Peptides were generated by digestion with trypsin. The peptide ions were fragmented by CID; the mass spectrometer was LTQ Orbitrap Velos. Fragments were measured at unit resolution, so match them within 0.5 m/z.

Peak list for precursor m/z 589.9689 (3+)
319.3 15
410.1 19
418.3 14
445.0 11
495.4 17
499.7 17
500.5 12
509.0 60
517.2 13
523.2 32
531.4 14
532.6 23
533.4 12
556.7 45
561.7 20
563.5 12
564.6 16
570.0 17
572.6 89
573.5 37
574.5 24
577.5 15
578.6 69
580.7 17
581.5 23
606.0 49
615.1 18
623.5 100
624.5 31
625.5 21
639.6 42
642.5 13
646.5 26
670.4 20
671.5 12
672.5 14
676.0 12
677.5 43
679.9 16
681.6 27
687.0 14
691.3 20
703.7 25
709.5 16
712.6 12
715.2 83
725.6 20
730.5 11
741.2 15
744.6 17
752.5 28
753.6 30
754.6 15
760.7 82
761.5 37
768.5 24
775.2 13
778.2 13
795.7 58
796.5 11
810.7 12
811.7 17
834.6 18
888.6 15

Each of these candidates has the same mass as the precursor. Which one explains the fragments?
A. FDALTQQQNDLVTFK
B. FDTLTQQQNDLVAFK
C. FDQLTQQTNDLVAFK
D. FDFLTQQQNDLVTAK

The answer is FDFLTQQQNDLVTAK, option D. Matched b and y fragment ions: 4 for A, 7 for B, 3 for C and 17 for D.

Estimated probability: 99%
Fragment annotation: y3+ 319.3 | b3+ 410.1 | y4+ 418.3 | y8++ 445.0 | y9++ 509.0 | b4+ 523.2 | y5+ 531.4 | y11++ 623.5 | y6+ 646.5 | b11++ 676.0 | y12++ 679.9 | b12++ 725.6 | b6+ 752.5 | y13++ 753.6 | y7+ 760.7 | y7+ iso1 761.5 | y8+ 888.6